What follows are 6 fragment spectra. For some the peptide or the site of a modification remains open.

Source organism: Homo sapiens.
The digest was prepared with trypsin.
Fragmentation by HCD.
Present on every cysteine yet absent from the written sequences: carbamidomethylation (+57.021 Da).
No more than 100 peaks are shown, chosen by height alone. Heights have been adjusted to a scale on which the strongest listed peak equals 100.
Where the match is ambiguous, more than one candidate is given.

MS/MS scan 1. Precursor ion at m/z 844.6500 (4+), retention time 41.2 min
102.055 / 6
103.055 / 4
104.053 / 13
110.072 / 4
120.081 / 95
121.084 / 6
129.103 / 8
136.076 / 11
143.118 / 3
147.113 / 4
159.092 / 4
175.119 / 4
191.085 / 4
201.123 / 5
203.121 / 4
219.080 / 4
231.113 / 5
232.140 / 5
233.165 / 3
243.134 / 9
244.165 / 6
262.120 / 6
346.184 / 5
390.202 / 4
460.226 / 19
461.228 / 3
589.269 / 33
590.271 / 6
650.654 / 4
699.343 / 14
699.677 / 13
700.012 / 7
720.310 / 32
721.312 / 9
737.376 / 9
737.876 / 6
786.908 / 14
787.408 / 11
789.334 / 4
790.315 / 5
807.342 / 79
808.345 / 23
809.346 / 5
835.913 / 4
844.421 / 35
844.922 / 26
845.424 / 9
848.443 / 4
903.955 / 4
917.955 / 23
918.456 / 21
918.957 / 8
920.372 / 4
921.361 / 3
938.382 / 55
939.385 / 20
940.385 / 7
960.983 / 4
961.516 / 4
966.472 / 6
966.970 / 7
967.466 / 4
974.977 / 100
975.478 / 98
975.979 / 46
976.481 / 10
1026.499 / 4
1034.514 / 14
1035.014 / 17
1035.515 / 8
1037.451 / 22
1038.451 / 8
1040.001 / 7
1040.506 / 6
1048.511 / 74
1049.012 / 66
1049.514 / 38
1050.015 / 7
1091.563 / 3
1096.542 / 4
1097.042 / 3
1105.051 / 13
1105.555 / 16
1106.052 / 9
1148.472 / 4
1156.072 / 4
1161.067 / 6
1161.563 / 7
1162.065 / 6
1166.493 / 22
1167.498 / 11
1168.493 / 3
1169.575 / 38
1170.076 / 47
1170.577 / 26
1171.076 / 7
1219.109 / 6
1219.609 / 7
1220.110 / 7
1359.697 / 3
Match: GRFPLYNLGFGHNVDFNFLEVMSMENNGR as its M+1 isotope [0.90]
Chemical formula: C151H220N42O43S2
Calculated mass: 3373.5761 Da
Share of listed intensity explained: 88%
Protein: Inter-alpha-trypsin inhibitor heavy chain H1 (ITIH1, P19827)
Fragment matches: b17++ (974.977) | b17++ M+1 (975.478) | immonium F (120.081) | y7+ (807.342) | b18++ (1048.511) | b18++ M+1 (1049.012) | y8+ (938.382) | b20++ M+1 (1170.076) | b17++ M+2 (975.979) | b20++ (1169.575) | b18++ M+2 (1049.514) | y5+ (589.269) | y6+ (720.310) | b20++ M+2 (1170.577) | b16++ (917.955) | y7+ M+1 (808.345) | y10+ (1166.493) | y9+ (1037.451) | b16++ M+1 (918.456) | y8+ M+1 (939.385) | y4+ (460.226) | b19++ M+1 (1105.555) | b18+++ (699.343) | b14++ (786.908) | b18+++ M+1 (699.677) | b19++ (1105.051) | immonium M (104.053) | immonium Y (136.076) | b14++ M+1 (787.408) | y10+ M+1 (1167.498) | b17++ M+3 (976.481) | LE internal (243.134) | b19++ M+2 (1106.052) | y6+ M+1 (721.312) | b13++ (737.376) | y9+ M+1 (1038.451) | b16++ M+2 (918.957) | b18-NH3++ (1040.001) | b17-NH3++ M+1 (966.970) | b18+++ M+2 (700.012) | y8+ M+2 (940.385) | b21++ M+1 (1219.609) | b18++ M+3 (1050.015) | b21++ M+2 (1220.110) | b20-NH3++ M+1 (1161.563) | b20++ M+3 (1171.076) | y5+ M+1 (590.271) | immonium E (102.055) | immonium F M+1 (121.084) | b20-NH3++ (1161.067) | b13++ M+1 (737.876) | b20-NH3++ M+2 (1162.065) | b18-NH3++ M+1 (1040.506) | b21++ (1219.109) | b17-NH3++ (966.472) | FN internal (262.120) | y7+ M+2 (809.346) | y7-NH3+ (790.315) | y3+ (346.184) | y2+ (232.140) | MS-CO internal (191.085) | y7-H2O+ (789.334) | b19-NH3++ (1096.542) | immonium H (110.072) | b7+ (848.443) | b15-NH3++ (835.913) | b17-NH3++ M+2 (967.466) | FLE internal (390.202) | MS internal (219.080) | y1+ (175.119) | y8-H2O+ (920.372) | y10-H2O+ (1148.472) | b12+ (1359.697) | b19-NH3++ M+1 (1097.042) | y10+ M+2 (1168.493) | y4+ M+1 (461.228) | y8-NH3+ (921.361)

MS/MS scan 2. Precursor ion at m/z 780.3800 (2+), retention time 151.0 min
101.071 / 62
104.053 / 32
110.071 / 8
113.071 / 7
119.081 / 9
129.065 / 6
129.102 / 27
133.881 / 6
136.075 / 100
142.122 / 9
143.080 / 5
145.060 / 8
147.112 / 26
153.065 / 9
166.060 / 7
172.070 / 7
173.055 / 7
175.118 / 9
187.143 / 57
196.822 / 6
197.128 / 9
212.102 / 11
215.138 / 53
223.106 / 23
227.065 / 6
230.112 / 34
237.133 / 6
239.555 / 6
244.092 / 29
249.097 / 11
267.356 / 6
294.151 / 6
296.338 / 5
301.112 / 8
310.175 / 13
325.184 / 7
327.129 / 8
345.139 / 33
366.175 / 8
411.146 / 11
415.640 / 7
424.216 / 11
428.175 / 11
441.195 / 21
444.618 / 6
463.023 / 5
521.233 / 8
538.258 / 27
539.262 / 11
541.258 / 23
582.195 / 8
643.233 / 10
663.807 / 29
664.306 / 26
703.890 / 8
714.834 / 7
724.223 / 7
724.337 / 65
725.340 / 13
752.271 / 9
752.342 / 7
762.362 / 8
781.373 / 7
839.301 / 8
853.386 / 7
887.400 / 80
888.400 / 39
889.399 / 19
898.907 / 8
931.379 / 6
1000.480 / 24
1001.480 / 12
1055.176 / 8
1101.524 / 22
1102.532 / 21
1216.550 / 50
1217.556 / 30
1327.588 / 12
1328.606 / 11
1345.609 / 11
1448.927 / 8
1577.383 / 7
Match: ITQDTLYWNNYK as its M+1 isotope [0.90]
Chemical formula: C72H103N17O22
Calculated mass: 1557.7464 Da
Share of listed intensity explained: 71%
Protein: U3 small nucleolar RNA-associated protein 15 homolog (UTP15, Q8TED0)
Fragment matches: immonium Y (136.075) | y6+ (887.400) | y5+ (724.337) | immonium Q (101.071) | a2+ (187.143) | b2+ (215.138) | y9+ (1216.550) | y6+ M+1 (888.400) | TQ internal (230.112) | TQD internal (345.139) | y9+ M+1 (1217.556) | QD internal (244.092) | y10-H2O++ (663.807) | y4+ (538.258) | y1-H2O+ (129.102) | y10-H2O++ M+1 (664.306) | y1+ (147.112) | y7+ (1000.480) | b5-H2O+ (541.258) | y8+ (1101.524) | b4-NH3+ (441.195) | y8+ M+1 (1102.532) | y6+ M+2 (889.399) | y5+ M+1 (725.340) | y2+ (310.175) | y7+ M+1 (1001.480) | y10-NH3+ (1327.588) | y3+ (424.216) | TQ-H2O internal (212.102) | y4+ M+1 (539.262) | b2-H2O+ (197.128) | y4-NH3+ (521.233) | TQD-H2O internal (327.129) | b3-H2O+ (325.184)

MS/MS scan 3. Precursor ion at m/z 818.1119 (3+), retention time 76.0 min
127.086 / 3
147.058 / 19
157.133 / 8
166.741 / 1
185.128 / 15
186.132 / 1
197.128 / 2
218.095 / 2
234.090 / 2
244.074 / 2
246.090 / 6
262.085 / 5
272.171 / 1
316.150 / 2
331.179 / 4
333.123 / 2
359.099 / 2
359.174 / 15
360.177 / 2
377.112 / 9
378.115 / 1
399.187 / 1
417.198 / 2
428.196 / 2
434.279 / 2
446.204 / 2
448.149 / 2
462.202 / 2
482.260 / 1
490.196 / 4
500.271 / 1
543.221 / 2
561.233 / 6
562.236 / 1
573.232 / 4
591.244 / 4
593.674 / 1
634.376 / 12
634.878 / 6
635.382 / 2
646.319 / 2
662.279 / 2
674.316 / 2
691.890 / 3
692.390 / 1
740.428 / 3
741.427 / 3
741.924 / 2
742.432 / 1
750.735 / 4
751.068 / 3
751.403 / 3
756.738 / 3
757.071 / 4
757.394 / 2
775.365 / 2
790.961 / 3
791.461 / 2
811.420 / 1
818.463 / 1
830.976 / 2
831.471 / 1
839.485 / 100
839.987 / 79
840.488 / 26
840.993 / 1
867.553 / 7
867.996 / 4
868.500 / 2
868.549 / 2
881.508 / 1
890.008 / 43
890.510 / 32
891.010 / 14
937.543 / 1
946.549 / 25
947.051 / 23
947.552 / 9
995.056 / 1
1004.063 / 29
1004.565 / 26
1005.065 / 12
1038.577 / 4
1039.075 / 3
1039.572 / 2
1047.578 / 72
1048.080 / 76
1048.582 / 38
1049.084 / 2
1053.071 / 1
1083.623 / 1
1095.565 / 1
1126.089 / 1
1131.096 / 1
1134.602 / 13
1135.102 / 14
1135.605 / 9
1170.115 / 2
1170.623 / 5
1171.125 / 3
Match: [+43.0058]-LAMSDLTPVVDAITDALLAARPR [0.99]
Chemical formula: C106H182N30O34S
Calculated mass: 2451.3155 Da
Share of listed intensity explained: 83%
Protein: 11-beta-hydroxysteroid dehydrogenase type 2 (HSD11B2, P80365)
Fragment matches: y16++ (839.485) | y16++ M+1 (839.987) | y20++ M+1 (1048.080) | y20++ (1047.578) | y17++ (890.008) | y20++ M+2 (1048.582) | y17++ M+1 (890.510) | y19++ (1004.063) | y16++ M+2 (840.488) | y19++ M+1 (1004.565) | y18++ (946.549) | y18++ M+1 (947.051) | AI internal (185.128) | b3+ (359.174) | y17++ M+2 (891.010) | y19++ M+2 (1005.065) | y12++ (634.376) | y18++ M+2 (947.552) | AI-CO internal (157.133) | y8+ (867.553) | y12++ M+1 (634.878) | b5+ (561.233) | a3+ (331.179) | y20-H2O++ (1038.577) | y14++ (741.427) | y20-H2O++ M+1 (1039.075) | y13++ (691.890) | y15++ (790.961) | y14++ M+1 (741.924) | y8+ M+1 (868.549) | b7+ (775.365) | y16-NH3++ (830.976) | b5-H2O+ (543.221) | b6+ (674.316) | y20-H2O++ M+2 (1039.572) | y15++ M+1 (791.461) | b4+ (446.204) | y20++ M+3 (1049.084) | y12++ M+2 (635.382) | b4-H2O+ (428.196) | a6+ (646.319) | SDLT internal (417.198) | y8++ (434.279) | SDL internal (316.150) | b3+ M+1 (360.177) | PV internal (197.128) | y16++ M+3 (840.993) | y10+ (1083.623) | y13++ M+1 (692.390) | y14++ M+2 (742.432) | PVVDA internal (482.260) | y2+ (272.171) | y18-H2O++ (937.543) | b22-NH3++ (1131.096) | y16-NH3++ M+1 (831.471) | AI internal M+1 (186.132) | y19-H2O++ (995.056) | b5+ M+1 (562.236)

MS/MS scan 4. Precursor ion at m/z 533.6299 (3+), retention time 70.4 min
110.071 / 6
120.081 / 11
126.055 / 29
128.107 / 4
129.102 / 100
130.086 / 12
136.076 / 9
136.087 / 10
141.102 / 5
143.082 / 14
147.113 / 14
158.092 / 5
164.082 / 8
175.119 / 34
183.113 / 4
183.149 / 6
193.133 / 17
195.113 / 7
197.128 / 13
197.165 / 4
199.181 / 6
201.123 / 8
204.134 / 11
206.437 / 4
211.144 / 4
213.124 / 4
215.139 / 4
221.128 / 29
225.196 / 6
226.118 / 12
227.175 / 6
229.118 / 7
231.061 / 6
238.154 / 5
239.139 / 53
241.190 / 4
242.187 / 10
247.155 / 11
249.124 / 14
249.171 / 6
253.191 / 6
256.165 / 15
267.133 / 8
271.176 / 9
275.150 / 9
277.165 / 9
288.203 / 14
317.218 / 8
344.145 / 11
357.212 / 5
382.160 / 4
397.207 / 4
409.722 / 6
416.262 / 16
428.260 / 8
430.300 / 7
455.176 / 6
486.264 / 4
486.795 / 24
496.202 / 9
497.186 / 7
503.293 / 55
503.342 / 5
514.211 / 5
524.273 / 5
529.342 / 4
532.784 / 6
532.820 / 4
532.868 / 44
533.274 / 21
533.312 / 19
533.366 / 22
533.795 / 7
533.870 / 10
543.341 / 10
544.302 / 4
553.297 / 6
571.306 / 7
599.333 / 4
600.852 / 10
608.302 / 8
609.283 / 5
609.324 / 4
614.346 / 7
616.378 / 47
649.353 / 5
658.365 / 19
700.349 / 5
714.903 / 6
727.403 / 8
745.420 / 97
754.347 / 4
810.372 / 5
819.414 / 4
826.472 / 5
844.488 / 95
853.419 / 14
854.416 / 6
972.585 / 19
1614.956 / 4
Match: [+42.0106]-QLDDLKVELSQLR [0.99]
Chemical formula: C69H119N19O24
Calculated mass: 1597.8675 Da
Share of listed intensity explained: 45%
Protein: Large ribosomal subunit protein uL29 (RPL35, P42766)
Fragment matches: y6+ (745.420) | y7+ (844.488) | y4+ (503.293) | y5+ (616.378) | y1+ (175.119) | y8++ (486.795) | y11++ (658.365) | y8+ (972.585) | y3+ (416.262) | a2+ (256.165) | y2+ (288.203) | a1+ (143.082) | LDD internal (344.145) | LK internal (242.187) | y10++ (600.852) | y9++ (543.341) | y2-NH3+ (271.176) | b4-H2O+ (496.202) | y6-H2O+ (727.403) | b2-NH3+ (267.133) | LS internal (201.123) | b4-NH3+ (497.186) | LD internal (229.118) | y12++ (714.903) | DD internal (231.061) | y11-H2O++ (649.353) | y1-NH3+ (158.092) | y7-H2O+ (826.472) | DLK internal (357.212) | b4+ (514.211) | b5-H2O+ (609.283) | b3-NH3+ (382.160) | y4-NH3+ (486.264) | LS-H2O internal (183.113)

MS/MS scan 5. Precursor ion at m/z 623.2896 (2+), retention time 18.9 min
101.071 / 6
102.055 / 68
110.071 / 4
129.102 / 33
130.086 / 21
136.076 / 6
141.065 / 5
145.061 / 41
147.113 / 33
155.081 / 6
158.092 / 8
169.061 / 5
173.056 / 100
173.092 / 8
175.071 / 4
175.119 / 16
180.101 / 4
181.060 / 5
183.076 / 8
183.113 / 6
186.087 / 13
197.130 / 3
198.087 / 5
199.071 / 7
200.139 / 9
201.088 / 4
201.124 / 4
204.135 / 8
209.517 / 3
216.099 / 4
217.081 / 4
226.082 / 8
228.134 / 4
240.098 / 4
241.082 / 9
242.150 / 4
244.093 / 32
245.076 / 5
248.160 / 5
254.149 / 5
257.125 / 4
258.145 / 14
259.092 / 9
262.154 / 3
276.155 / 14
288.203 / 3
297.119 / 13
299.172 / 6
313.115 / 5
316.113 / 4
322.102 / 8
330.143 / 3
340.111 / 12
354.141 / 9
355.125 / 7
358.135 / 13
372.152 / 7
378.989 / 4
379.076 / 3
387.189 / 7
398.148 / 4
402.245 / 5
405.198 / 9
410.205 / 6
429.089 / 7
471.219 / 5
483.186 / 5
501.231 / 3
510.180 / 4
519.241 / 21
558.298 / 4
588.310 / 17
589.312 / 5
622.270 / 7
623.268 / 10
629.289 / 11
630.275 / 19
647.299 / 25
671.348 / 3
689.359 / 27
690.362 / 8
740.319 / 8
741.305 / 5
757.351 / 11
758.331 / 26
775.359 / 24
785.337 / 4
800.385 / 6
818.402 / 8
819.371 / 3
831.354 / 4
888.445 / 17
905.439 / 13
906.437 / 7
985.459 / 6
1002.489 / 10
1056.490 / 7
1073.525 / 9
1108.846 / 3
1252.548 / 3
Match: [+43.0058]-EANLQQNEEK [0.99]
Chemical formula: C49H80N16O22
Calculated mass: 1244.5633 Da
Share of listed intensity explained: 65%
Protein: Serine/threonine-protein phosphatase 4 regulatory subunit 2 (PPP4R2, Q9NY27)
Fragment matches: b1+ (173.056) | immonium E (102.055) | a1+ (145.061) | y1+ (147.113) | y1-H2O+ (129.102) | b2+ (244.093) | y6-NH3+ (758.331) | y5+ (647.299) | y6+ (775.359) | y4+ (519.241) | y1-NH3+ (130.086) | y5-NH3+ (630.275) | y7+ (888.445) | y2-H2O+ (258.145) | y2+ (276.155) | b3+ (358.135) | AN internal (186.087) | y6-H2O+ (757.351) | y5-H2O+ (629.289) | y8+ (1002.489) | EE-H2O internal (241.082) | EE internal (259.092) | QNE-H2O internal (354.141) | NL-CO internal (200.139) | y3+ (405.198) | y9+ (1073.525) | b2-H2O+ (226.082) | AN-CO internal (158.092) | y9-NH3+ (1056.490) | y3-H2O+ (387.189) | QNE internal (372.152) | y8-NH3+ (985.459) | immonium Q (101.071) | ANL internal (299.172) | b4+ (471.219) | LQ internal (242.150) | NL internal (228.134) | QQ internal (257.125) | a2+ (216.099) | a3+ (330.143) | y4-H2O+ (501.231)

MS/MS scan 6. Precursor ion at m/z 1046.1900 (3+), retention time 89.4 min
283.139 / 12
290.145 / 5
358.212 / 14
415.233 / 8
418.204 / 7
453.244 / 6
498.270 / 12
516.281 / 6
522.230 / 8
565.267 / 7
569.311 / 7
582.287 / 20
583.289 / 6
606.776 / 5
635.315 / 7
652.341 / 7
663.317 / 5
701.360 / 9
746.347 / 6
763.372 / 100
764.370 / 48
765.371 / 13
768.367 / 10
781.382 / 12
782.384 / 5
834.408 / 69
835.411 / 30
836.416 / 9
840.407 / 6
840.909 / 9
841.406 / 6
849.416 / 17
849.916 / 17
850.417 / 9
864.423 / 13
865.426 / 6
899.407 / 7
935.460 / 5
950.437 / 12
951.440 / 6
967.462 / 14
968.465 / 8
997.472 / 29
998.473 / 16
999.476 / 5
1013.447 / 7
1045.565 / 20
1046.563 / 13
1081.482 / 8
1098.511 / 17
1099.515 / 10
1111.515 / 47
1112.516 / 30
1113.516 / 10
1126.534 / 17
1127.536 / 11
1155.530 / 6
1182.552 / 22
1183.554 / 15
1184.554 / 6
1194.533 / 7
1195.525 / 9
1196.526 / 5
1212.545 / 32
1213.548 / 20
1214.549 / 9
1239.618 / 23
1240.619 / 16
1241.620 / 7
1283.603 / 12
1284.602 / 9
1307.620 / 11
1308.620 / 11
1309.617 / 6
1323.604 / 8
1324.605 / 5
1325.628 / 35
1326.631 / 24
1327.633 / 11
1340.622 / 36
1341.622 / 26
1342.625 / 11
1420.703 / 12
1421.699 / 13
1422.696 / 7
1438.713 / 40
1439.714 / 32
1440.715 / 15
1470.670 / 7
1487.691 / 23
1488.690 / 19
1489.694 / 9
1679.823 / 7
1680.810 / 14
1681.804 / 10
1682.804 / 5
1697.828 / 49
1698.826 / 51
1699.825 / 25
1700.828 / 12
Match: QAPGQGLEWMGGIIPIFGTANYAQKFQGR[+0.9840] [0.80]
Fragment matches: b8-H2O+ (763.372) | b8-H2O+ M+1 (764.370) | b14+ (1438.713) | b13+ (1325.628) | b14+ M+1 (1439.714) | b12+ (1212.545) | b13+ M+1 (1326.631) | PGQGLE internal (582.287) | b12+ M+1 (1213.548) | b10+ (1098.511) | b14+ M+2 (1440.715) | PIF internal (358.212) | b9+ (967.462) | b8-H2O+ M+2 (765.371) | b8+ (781.382) | y26++ (1420.703) | b9-NH3+ (950.437) | PGQ internal (283.139) | b13-H2O+ M+1 (1308.620) | a11+ (1127.536) | b13-H2O+ (1307.620) | b13+ M+2 (1327.633) | b10+ M+1 (1099.515) | b12+ M+2 (1214.549) | b12-NH3+ (1195.525) | b6-NH3+ (522.230) | b9+ M+1 (968.465) | b10-NH3+ (1081.482) | PIFG internal (415.233) | b7+ (652.341) | b7-NH3+ (635.315) | b12-H2O+ (1194.533) | PGQGL internal (453.244) | PIFGT internal (516.281) | PGQGLE internal M+1 (583.289) | b11+ (1155.530) | a12+ (1184.554) | b13-H2O+ M+2 (1309.617) | b9-NH3+ M+1 (951.440) | b12-NH3+ M+1 (1196.526) | b8+ M+1 (782.384)